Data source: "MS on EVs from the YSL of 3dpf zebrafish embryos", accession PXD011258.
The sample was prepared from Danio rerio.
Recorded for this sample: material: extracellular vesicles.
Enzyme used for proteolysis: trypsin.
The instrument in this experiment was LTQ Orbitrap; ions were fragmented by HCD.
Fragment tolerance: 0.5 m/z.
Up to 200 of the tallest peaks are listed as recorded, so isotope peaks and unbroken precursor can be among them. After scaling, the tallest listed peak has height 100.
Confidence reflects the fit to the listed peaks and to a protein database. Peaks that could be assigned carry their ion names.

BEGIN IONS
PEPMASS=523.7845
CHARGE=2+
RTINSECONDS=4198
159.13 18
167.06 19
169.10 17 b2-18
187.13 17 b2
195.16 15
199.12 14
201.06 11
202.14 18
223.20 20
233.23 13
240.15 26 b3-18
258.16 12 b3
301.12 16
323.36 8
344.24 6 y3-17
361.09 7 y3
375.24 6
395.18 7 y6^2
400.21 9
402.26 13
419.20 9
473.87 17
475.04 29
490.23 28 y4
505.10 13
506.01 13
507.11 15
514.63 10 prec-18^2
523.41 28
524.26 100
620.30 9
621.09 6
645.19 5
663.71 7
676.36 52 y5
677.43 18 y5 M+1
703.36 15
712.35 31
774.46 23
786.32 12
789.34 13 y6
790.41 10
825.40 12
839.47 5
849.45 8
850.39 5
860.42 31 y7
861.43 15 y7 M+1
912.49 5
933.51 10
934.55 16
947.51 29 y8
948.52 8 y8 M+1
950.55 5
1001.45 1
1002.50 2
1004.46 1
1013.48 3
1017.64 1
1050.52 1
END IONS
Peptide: VSALWESVR [almost certain]
Calculated mass: 1045.5556 Da
Matched intensity: 33%
Bonds covered: 6 of 8
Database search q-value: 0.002
Observed mass: 1045.554 Da
Residues whose order the peaks leave open: S7-R9